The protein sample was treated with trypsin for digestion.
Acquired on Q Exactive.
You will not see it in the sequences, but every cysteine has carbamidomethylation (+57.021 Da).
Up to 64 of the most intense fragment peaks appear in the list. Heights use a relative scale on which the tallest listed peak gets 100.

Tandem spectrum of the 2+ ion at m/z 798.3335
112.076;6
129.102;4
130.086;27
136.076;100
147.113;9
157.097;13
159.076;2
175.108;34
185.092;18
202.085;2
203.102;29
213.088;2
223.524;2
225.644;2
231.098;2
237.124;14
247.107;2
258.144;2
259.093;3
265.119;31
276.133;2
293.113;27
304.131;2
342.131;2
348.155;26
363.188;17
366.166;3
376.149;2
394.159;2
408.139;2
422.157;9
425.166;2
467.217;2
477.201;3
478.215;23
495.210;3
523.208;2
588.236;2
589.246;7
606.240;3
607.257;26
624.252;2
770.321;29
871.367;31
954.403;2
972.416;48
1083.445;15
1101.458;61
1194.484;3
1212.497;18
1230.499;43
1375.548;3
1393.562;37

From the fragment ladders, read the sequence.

Since the precursor at m/z 798.3335 has charge 2+, its neutral mass is 1594.652 Da.

Take water plus a proton (19.018) as the start and read the y series from the C-terminus:
y1 147.113: +128.095 = K
y3 363.188: +216.075 = a gap, perhaps D + T, or E + S
y4 478.215: +115.027 = D
y5 607.257: +129.042 = E
y6 770.321: +163.064 = Y
y7 871.367: +101.046 = T
y8 972.416: +101.049 = T
y9 1101.458: +129.042 = E
y10 1230.499: +129.041 = E
y11 1393.562: +163.063 = Y
MH+ - last y ion: 202.10 = a mass that would fit T + T

Series: b; read from: N-terminus; start: a proton (1.007):
b2 203.102: +202.095 = a gap, perhaps A + M, or T + T
b3 366.166: +163.064 = Y
b4 495.210: +129.044 = E
b5 624.252: +129.042 = E

Result: <gap 202.095>YEETTYED<gap 216.075>K, incomplete where a mass is shown.

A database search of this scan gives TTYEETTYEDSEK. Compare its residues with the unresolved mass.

- TT: calculated 202.095, observed 202.095
- SE: calculated 216.075, observed 216.075
The peptide's calculated mass is 1594.652 Da.

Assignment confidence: 0.99
Fragment annotation: 129.102 [y1-18]; 130.086 [y1-17]; 136.076 [Imm-Y]; 147.113 [y1]; 175.108 [a2]; 185.092 [b2-18]; 203.102 [b2]; 213.088 [internal ET-18]; 231.098 [internal ET]; 237.124 [internal TY-28]; 247.107 [internal TY-18]; 258.144 [y2-18]; 259.093 [internal EE]; 265.119 [internal TY]; 293.113 [internal YE]; 348.155 [b3-18]; 363.188 [y3]; 366.166 [b3]; 376.149 [internal TYE-18]; 394.159 [internal TYE]; 408.139 [internal YED]; 422.157 [internal YEE]; 467.217 [a4]; 477.201 [b4-18]; 478.215 [y4]; 495.210 [b4]; 523.208 [internal TYEE]; 589.246 [y5-18]; 606.240 [b5-18]; 607.257 [y5]; 624.252 [b5]; 770.321 [y6]; 871.367 [y7]; 954.403 [y8-18]; 972.416 [y8]; 1083.445 [y9-18]; 1101.458 [y9]; 1212.497 [y10-18]; 1230.499 [y10]; 1375.548 [y11-18]; 1393.562 [y11]